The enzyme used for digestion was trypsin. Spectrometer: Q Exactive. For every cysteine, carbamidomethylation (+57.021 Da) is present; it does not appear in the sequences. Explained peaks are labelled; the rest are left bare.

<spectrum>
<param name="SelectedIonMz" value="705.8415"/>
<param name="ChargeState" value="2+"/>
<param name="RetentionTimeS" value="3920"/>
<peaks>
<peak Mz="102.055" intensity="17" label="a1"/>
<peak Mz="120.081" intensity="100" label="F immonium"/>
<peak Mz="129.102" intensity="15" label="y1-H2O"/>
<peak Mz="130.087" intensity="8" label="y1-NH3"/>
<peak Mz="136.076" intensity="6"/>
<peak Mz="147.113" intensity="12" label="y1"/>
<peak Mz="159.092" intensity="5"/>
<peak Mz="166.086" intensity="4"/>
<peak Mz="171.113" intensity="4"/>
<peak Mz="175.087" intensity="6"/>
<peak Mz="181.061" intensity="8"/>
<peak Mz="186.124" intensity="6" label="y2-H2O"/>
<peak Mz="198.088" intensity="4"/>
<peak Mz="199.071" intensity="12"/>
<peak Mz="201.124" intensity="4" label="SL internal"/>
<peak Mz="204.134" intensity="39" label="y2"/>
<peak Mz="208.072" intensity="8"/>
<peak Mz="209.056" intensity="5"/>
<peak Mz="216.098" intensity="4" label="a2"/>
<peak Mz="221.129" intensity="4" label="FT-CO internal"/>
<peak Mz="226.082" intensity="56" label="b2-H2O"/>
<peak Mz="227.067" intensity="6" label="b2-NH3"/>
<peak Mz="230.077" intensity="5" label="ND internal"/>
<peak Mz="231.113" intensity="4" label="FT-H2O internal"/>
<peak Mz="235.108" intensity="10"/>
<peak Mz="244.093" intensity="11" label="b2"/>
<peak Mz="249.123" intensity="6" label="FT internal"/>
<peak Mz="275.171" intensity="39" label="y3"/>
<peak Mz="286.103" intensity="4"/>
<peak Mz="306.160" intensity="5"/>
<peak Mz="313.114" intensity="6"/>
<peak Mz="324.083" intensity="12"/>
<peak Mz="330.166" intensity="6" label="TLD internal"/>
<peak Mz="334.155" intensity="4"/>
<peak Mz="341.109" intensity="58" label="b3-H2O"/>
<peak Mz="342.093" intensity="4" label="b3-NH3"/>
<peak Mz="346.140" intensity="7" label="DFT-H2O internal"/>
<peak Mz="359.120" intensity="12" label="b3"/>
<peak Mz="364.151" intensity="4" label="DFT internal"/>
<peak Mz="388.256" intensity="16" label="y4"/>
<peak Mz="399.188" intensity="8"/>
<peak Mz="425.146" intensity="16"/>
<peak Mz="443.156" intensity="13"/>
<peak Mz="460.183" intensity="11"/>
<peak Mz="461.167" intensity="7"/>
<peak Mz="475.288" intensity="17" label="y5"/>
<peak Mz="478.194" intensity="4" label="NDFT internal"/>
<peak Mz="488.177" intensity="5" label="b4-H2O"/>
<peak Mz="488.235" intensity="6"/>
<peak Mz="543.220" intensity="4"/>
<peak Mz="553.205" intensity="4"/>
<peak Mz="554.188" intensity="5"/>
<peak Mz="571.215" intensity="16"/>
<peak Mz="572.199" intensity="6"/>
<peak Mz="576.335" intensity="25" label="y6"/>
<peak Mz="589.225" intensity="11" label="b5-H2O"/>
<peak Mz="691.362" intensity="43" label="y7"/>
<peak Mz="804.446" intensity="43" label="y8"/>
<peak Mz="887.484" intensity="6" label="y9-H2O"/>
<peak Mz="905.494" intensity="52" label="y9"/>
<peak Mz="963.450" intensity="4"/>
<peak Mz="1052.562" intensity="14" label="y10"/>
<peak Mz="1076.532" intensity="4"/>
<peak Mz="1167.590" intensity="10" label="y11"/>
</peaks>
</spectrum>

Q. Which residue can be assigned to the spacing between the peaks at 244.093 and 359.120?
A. The residue mass of aspartate (D) is 115.027, which matches the gap of 115.027.

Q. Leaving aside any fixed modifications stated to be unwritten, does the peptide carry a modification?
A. No, none.

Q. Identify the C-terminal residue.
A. Lysine, i.e. K.

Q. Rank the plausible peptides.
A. ENDFTLDTSLAGK (99%)